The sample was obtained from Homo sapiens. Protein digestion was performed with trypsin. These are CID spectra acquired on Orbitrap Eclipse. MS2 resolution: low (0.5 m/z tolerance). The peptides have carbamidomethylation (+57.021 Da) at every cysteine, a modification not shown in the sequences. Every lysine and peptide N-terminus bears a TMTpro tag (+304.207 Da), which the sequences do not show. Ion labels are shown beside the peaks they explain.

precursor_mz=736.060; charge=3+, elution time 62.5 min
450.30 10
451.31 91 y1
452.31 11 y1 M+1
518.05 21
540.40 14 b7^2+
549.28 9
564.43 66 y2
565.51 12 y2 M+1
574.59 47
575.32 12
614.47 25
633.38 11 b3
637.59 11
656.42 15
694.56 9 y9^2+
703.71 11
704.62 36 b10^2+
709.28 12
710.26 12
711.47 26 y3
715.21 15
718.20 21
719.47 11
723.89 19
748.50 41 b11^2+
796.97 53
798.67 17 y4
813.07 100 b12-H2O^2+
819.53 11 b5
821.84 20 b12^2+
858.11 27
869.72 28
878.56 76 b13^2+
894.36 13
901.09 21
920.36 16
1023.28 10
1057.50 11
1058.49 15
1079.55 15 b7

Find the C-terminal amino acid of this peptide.
Lysine (K)

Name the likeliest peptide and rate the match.
SQIGEEMSQNSFIK - 99%

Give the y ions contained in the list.
y1, y2, y3, y4 and y9.